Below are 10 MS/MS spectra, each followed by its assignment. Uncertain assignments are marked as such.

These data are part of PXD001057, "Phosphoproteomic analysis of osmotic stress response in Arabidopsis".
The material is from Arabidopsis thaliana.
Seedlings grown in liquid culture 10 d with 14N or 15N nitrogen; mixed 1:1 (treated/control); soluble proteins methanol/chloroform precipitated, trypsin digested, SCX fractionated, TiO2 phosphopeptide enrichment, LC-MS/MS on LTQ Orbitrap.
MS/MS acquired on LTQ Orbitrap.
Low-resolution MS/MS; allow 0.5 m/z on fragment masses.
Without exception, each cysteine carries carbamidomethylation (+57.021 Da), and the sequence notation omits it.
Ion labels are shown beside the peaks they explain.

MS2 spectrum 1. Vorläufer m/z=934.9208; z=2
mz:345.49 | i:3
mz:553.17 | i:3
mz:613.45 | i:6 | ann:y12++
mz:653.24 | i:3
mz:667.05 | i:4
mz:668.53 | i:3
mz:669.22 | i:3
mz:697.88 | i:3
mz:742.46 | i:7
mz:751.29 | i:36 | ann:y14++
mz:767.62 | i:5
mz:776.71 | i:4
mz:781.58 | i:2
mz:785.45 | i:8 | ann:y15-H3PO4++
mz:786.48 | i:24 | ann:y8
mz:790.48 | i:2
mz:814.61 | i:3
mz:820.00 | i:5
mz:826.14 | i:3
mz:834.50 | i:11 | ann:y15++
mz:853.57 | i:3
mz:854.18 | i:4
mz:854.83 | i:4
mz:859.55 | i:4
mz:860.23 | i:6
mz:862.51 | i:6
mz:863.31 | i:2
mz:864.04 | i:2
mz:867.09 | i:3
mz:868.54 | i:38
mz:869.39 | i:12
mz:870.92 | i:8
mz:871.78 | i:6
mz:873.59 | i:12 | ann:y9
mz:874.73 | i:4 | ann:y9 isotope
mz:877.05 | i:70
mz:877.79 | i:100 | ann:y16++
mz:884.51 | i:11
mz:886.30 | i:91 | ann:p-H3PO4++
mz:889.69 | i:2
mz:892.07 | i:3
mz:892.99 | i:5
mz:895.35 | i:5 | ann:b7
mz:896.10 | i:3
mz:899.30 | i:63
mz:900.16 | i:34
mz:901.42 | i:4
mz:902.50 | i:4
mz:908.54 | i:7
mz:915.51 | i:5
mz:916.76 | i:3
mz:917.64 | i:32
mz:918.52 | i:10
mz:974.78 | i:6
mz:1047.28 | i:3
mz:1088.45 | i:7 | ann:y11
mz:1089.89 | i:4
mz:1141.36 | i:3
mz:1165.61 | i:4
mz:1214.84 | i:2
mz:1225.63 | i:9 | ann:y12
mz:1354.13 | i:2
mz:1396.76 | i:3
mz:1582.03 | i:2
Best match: NSS(ph)FQHNTSPSSGIGIR
Posterior probability: 98%
Bonds covered: 8 of 16

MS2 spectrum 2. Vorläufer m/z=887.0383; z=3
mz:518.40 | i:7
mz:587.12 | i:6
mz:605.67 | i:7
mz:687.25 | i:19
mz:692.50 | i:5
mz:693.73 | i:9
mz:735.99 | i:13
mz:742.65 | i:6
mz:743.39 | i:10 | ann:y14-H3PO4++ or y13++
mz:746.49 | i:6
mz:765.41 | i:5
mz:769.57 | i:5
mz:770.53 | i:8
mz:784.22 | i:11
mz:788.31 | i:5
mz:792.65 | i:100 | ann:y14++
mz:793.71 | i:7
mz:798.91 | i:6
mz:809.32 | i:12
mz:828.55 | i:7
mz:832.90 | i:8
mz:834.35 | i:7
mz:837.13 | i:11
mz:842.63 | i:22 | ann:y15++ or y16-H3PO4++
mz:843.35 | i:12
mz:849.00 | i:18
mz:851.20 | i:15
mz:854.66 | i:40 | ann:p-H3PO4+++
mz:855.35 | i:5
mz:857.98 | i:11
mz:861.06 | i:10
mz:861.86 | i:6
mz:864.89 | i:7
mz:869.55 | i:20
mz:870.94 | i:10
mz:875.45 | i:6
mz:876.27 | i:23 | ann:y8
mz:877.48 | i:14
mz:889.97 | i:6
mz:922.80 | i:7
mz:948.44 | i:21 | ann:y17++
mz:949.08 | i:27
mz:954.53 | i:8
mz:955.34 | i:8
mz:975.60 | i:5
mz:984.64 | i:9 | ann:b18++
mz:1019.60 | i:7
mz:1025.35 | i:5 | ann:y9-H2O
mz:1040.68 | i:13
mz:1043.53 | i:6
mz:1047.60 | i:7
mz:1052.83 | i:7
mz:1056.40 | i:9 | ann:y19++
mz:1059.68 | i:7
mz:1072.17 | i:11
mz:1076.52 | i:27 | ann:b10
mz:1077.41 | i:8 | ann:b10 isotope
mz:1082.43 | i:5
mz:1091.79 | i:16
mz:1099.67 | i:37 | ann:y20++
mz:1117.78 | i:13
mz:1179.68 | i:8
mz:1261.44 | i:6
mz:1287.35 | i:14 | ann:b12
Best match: QEGFSSQNPTPNSNQS(ph)PSSSSQQR
Posterior probability: 90%
Competing matches: QEGFSSQNPTPNS(ph)NQSPSSSSQQR 5%
Bonds covered: 7 of 23
Source protein: Probable transcriptional regulator SLK1 (SLK1, Q0WVM7)
Protein's organism: Arabidopsis thaliana

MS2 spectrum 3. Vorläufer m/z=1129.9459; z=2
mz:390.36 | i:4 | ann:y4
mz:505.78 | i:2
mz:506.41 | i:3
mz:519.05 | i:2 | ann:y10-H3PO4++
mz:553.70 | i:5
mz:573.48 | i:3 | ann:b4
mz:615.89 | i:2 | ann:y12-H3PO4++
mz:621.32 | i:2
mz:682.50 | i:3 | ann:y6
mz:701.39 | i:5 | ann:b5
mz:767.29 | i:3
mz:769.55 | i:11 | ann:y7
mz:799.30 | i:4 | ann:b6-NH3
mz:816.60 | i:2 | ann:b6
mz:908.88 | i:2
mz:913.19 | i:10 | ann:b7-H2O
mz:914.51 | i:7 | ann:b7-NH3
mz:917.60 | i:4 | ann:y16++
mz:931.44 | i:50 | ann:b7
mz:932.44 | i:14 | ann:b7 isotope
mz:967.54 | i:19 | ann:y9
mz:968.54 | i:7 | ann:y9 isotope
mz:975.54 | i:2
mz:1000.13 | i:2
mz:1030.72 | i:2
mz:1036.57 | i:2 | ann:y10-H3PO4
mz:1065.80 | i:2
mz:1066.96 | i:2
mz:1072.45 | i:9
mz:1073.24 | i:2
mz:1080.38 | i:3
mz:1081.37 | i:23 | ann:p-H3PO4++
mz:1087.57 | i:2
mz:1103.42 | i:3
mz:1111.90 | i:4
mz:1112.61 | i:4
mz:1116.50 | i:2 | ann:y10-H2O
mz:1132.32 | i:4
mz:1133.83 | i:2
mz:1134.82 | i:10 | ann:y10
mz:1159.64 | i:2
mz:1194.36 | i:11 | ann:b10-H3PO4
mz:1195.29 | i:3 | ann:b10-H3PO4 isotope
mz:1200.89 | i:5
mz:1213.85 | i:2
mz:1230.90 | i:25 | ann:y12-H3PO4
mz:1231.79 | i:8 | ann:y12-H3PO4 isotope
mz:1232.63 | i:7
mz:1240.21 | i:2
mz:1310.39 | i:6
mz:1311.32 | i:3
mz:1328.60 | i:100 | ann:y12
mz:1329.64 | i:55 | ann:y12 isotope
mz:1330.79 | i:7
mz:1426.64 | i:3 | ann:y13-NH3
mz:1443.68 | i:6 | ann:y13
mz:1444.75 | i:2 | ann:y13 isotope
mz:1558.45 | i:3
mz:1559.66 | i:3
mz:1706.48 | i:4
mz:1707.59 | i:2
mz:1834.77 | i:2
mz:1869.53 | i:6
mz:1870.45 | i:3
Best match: FYDFQDDPPS(ph)PTSEYGSAR
Posterior probability: 95%
Bonds covered: 10 of 18
Source protein: Phosphatidate phosphatase PAH1 (PAH1, Q9SF47)
Protein's organism: Arabidopsis thaliana

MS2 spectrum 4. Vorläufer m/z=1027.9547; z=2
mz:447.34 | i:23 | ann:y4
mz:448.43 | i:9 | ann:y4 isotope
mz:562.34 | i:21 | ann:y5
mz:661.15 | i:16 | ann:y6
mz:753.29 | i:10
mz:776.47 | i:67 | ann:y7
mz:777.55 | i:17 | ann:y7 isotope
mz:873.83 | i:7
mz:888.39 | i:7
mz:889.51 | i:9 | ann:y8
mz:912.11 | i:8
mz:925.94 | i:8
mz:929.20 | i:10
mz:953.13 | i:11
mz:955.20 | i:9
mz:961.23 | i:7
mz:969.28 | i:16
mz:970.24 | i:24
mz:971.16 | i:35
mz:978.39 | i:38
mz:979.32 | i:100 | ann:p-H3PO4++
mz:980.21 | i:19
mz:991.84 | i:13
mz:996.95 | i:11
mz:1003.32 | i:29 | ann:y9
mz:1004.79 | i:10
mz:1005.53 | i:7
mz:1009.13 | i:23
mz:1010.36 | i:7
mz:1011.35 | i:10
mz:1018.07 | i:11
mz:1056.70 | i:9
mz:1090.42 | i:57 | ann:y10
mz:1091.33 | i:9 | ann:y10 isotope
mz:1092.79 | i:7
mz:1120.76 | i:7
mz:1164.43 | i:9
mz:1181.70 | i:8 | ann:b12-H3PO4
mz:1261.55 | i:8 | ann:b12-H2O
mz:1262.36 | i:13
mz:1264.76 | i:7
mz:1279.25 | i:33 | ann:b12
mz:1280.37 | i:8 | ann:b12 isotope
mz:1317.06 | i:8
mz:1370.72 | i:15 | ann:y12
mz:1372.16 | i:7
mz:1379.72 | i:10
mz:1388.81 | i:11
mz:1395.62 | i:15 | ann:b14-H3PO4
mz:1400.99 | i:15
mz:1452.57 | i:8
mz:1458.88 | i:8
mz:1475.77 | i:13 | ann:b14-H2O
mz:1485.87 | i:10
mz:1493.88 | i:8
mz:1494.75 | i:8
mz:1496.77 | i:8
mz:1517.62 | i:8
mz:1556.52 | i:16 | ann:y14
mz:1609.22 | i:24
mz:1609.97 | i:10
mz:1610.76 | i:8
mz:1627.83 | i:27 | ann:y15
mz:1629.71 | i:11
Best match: AQEVAADS(ph)LSNLDVDGQSR
Posterior probability: 90%
Competing matches: AQEVAADSLS(ph)NLDVDGQSR 5%
Bonds covered: 10 of 18
Source protein: Protein CROWDED NUCLEI 1 (CRWN1, F4HRT5)
Protein's organism: Arabidopsis thaliana

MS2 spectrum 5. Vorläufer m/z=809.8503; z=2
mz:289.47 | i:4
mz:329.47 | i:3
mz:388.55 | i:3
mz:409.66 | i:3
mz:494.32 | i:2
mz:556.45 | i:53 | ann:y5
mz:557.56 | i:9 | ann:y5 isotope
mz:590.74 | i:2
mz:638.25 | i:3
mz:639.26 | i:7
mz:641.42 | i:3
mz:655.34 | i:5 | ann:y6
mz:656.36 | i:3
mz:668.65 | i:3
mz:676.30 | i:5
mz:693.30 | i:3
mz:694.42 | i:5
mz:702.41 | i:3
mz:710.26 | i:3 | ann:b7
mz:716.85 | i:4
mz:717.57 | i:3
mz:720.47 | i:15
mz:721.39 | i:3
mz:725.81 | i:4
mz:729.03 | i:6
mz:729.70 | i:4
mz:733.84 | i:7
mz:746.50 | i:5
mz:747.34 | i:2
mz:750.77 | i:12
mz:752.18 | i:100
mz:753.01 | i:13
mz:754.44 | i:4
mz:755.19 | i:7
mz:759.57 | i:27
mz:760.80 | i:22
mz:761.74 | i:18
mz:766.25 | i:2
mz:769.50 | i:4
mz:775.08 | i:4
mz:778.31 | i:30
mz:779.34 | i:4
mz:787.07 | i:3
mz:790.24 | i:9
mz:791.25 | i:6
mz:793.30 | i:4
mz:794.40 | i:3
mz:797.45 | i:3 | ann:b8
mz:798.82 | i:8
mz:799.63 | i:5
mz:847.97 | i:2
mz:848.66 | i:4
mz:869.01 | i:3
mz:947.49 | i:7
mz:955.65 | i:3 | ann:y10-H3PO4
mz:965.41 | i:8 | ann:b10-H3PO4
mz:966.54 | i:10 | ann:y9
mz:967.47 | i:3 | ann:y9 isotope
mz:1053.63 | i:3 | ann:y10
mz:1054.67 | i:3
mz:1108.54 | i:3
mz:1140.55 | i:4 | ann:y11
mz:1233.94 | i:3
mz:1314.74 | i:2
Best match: APM(ox)YSSGSS(ph)VPAVNR
Posterior probability: 85%
Competing matches: APM(ox)YSSGS(ph)SVPAVNR 15%
Bonds covered: 7 of 14

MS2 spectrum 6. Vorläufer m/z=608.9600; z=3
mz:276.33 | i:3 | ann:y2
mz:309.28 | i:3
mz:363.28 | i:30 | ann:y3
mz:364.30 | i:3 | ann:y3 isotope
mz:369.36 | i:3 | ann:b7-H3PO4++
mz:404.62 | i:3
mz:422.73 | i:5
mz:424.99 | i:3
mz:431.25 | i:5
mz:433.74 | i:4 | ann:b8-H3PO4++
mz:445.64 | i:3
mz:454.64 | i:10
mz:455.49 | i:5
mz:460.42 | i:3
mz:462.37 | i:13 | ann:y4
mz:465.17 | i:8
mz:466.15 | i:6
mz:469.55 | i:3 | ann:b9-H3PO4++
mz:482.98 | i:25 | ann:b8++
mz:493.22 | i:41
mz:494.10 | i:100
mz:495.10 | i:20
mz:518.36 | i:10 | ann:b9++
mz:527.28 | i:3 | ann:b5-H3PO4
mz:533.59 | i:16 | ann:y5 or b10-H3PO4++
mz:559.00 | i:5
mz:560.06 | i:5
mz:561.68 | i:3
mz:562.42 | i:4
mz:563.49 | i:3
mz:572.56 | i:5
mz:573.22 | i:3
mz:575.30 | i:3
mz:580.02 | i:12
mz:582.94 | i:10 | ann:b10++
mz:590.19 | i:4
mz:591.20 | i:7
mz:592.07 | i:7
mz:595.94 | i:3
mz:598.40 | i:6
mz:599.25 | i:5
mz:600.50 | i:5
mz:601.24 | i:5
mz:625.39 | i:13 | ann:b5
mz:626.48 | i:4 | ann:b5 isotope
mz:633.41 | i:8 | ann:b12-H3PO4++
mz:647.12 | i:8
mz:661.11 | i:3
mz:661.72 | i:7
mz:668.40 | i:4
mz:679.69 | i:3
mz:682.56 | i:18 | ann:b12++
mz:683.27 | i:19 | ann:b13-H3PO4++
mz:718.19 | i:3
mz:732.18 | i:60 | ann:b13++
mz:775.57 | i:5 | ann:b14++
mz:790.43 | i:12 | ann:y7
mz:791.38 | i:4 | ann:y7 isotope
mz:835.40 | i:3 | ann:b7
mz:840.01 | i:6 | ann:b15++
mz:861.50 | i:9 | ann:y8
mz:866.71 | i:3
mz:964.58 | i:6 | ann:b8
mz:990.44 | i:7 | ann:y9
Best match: S(ph)KSLEPLEAEQAVSEK
Posterior probability: 55%
Competing matches: SKS(ph)LEPLEAEQAVSEK 45%

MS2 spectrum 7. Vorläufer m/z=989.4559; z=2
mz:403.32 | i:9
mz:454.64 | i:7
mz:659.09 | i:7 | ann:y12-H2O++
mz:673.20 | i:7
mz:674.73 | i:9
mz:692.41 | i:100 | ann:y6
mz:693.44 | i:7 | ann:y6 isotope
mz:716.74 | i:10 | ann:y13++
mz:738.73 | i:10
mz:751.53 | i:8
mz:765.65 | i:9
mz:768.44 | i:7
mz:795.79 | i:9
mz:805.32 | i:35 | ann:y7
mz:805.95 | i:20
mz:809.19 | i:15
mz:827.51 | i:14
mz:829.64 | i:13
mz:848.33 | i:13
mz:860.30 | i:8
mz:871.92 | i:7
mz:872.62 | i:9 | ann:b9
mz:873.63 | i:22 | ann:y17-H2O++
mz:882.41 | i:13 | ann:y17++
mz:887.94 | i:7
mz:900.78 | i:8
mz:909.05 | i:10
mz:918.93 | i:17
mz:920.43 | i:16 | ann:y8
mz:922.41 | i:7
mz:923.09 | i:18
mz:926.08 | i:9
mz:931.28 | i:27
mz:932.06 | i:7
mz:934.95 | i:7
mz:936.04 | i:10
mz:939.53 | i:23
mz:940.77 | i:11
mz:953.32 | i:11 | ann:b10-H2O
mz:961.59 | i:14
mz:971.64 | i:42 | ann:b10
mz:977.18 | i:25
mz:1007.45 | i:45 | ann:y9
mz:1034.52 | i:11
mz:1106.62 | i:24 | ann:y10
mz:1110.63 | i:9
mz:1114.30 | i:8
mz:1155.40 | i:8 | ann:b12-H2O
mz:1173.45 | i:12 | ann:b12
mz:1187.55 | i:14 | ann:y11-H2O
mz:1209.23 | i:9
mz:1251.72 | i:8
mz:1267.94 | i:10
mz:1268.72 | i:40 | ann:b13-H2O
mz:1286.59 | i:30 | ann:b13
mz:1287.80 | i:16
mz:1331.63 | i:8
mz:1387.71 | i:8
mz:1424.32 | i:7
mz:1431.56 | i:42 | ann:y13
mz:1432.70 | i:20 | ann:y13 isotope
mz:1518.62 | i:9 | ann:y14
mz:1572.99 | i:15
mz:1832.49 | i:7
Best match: VDSSASPEVVSDLPPSS(ph)PK
Posterior probability: 75%
Competing matches: VDSSASPEVVSDLPPS(ph)SPK 20%
Source protein: Protein VASCULAR ASSOCIATED DEATH 1, chloroplastic (VAD1, F4HVW5)
Protein's organism: Arabidopsis thaliana

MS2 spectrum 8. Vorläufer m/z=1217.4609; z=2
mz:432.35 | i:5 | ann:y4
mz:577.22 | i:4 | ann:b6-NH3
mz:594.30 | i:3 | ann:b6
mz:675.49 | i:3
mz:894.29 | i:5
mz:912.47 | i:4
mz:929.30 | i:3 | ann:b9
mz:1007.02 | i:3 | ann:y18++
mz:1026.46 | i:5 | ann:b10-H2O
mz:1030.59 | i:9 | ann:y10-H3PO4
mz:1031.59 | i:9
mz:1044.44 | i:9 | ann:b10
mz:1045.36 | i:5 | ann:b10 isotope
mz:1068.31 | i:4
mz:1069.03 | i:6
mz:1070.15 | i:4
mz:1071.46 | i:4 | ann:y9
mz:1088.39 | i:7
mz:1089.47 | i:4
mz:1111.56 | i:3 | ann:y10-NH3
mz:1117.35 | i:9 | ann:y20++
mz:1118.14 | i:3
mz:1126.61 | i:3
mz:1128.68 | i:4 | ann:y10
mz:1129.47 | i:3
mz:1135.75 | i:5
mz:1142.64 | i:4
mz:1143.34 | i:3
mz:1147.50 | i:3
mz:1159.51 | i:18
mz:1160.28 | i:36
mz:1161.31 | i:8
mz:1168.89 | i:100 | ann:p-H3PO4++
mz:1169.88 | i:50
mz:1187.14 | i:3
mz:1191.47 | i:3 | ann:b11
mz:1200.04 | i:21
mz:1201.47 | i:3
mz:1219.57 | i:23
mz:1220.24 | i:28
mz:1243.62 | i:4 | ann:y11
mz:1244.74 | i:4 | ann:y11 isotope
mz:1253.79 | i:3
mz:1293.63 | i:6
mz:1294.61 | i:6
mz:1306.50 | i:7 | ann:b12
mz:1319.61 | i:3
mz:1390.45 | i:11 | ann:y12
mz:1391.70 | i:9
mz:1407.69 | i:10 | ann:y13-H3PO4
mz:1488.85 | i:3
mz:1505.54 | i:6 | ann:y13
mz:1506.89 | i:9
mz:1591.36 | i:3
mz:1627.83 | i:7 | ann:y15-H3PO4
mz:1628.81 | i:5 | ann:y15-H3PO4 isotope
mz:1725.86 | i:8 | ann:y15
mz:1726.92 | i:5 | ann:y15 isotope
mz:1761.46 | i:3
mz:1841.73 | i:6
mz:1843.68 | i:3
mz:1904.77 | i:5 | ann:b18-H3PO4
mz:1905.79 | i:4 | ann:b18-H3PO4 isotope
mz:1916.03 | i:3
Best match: SNGYGDDGYDFDGS(ph)DDEIATLK
Posterior probability: 90%
Competing matches: SNGYGDDGYDFDGSDDEIAT(ph)LK 10%
Bonds covered: 10 of 21

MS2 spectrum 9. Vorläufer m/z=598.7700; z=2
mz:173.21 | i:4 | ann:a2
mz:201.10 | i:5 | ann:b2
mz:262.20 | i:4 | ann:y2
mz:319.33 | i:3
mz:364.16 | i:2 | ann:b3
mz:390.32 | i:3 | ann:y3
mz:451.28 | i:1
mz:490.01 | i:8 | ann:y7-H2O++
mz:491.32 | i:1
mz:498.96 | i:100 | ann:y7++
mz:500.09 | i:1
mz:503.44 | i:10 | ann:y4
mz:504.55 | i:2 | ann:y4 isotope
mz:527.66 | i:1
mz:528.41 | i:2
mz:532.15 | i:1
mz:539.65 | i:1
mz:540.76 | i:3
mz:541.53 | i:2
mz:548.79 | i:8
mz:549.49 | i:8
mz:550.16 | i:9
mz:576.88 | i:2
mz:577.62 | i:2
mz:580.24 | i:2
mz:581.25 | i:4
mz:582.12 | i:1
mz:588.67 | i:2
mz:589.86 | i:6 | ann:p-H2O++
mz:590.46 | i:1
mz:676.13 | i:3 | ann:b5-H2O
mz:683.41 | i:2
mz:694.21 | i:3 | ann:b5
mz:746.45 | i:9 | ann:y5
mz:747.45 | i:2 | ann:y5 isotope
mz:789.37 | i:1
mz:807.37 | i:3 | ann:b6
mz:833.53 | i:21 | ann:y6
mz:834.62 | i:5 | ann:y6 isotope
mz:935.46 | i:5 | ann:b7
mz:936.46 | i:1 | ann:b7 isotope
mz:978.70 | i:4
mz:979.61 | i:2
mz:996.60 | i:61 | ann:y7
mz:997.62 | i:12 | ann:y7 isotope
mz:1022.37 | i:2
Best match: TVYSY(ph)IQSR
Posterior probability: 99%
Bonds covered: 6 of 8
Source protein: Dual specificity protein kinase YAK1 homolog (YAK1, Q8RWH3)
Protein's organism: Arabidopsis thaliana

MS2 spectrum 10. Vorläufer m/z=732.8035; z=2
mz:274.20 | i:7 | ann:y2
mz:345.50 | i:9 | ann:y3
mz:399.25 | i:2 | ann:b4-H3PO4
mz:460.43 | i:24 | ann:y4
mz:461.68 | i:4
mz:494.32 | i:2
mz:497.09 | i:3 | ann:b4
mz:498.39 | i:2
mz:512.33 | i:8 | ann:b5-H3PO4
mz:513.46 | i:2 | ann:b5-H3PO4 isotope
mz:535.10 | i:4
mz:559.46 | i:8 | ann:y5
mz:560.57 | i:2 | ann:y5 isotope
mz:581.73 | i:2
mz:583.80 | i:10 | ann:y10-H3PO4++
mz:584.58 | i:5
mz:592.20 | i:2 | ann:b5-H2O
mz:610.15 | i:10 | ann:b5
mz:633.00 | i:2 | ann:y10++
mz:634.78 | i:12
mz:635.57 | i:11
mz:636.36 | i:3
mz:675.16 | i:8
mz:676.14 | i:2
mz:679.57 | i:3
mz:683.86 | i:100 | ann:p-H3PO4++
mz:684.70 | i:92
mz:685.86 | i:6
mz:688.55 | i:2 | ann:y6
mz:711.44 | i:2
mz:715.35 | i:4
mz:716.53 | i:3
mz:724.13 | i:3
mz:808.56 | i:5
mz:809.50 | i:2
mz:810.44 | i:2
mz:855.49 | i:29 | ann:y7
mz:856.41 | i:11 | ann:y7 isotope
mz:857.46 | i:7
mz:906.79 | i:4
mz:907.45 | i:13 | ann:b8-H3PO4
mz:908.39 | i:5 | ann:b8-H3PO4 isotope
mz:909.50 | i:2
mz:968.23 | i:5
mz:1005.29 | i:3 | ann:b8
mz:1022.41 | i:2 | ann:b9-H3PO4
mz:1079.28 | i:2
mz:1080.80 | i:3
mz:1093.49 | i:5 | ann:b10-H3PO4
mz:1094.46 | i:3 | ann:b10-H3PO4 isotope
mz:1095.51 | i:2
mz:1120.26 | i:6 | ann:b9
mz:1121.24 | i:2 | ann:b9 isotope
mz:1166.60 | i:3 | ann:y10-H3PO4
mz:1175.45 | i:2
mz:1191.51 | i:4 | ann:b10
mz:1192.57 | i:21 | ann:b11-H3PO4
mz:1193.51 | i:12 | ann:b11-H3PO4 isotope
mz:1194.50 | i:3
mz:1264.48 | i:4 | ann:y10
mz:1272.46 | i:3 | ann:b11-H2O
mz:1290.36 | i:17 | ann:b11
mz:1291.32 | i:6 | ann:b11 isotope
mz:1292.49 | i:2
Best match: SLS(ph)EIS(ph)EVDAVR
Posterior probability: 98%
Bonds covered: 9 of 11